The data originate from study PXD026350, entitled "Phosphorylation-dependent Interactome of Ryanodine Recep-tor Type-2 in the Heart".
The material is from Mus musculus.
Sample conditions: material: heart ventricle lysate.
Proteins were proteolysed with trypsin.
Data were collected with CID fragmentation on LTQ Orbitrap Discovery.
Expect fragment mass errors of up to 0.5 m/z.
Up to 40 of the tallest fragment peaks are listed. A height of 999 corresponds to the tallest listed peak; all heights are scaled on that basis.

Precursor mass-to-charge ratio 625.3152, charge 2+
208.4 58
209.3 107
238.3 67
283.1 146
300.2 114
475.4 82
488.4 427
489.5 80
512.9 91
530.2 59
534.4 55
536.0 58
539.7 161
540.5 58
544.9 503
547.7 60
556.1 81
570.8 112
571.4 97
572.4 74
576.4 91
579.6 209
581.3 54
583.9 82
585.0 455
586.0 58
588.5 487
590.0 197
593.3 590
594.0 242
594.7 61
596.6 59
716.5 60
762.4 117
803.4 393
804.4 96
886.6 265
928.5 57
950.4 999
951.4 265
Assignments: y4 488.4, y6 716.5, y7 803.4, y8 950.4, y9²⁺ 539.7, b2 300.2, b4 534.4, b6 762.4, b2-NH3 283.1, b8-H2O 928.5, y4 M+1 489.5, y7 M+1 804.4, y8 M+1 951.4
Sequences that fit:
* [+57.0215]-NKM[+15.9949]SLDAIER | likely, 80%
Measured neutral mass: 1248.616 Da